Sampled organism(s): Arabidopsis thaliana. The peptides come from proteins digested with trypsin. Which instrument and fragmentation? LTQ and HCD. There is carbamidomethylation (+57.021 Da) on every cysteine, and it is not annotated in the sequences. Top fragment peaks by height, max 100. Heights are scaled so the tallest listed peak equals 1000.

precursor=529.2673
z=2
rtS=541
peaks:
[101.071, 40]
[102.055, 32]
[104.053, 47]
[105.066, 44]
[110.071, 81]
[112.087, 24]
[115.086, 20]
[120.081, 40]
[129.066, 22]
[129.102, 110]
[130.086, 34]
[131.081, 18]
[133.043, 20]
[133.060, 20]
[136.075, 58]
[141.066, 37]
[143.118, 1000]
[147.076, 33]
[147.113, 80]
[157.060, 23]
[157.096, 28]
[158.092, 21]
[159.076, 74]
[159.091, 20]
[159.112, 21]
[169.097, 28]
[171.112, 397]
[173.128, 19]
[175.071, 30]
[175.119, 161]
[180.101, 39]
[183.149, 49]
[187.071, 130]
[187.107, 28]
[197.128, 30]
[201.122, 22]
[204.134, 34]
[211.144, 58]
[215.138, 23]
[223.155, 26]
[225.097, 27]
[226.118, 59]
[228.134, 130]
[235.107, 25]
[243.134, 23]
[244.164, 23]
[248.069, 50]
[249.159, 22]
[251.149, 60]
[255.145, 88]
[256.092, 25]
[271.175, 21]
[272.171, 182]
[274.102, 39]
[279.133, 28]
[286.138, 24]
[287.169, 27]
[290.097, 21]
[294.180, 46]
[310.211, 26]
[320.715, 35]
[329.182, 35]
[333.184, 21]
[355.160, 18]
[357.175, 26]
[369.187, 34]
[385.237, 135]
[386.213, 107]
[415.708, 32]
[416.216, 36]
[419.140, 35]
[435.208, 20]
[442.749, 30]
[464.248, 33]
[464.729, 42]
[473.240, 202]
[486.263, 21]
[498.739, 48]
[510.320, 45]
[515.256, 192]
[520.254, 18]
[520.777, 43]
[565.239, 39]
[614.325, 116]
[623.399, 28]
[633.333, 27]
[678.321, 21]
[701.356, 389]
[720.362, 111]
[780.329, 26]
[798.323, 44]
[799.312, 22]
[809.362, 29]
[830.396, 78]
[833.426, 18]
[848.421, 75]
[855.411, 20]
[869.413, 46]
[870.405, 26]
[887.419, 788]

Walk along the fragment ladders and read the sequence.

The precursor sits at m/z 529.2673 with charge 2+, so the neutral mass is 1056.520 Da.

y series, C-terminal residue first, counted from water plus a proton (19.018):
y1 175.119: +156.101 = R
y2 272.171: +97.052 = P
y3 386.213: +114.042 = N
y4 515.256: +129.043 = E
y5 614.325: +99.069 = V
y6 701.356: +87.031 = S
y7 830.396: +129.040 = E
y8 887.419: +57.023 = G
Mass difference, last y ion to MH+: 170.11 = possibly A + V, or G + L/I

b series | from N-terminus | start H+ (1.007):
b2 171.112: +170.105 = possibly A + V, or G + L/I
b3 228.134: +57.022 = G
b4 357.175: +129.041 = E

From these steps alone: [170.105]GESVENPR.

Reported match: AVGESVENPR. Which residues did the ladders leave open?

AV accounts for the 170.105 gap (calc. 170.106).
Peptide mass: 1056.520 Da (calculated).

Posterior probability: 0.99
Peak annotations: [(143.12, "a2"), (887.42, "y8"), (171.11, "b2"), (701.36, "y6"), (515.26, "y4"), (272.17, "y2"), (175.12, "y1"), (228.13, "b3"), (187.07, "GE internal"), (614.33, "y5"), (129.10, "VG-CO internal"), (386.21, "y3"), (255.15, "y2-NH3"), (830.40, "y7"), (159.08, "GE-CO internal"), (869.41, "y8-H2O"), (274.10, "GES internal"), (329.18, "a4"), (369.19, "y3-NH3"), (102.06, "Imm-E"), (187.11, "SV internal"), (169.10, "SV-H2O internal"), (157.10, "VG internal"), (357.18, "b4"), (256.09, "GES-H2O internal"), (286.14, "VGE internal"), (112.09, "Imm-R-NH3"), (158.09, "y1-NH3"), (159.11, "SV-CO internal"), (435.21, "y8-H2O 2+")]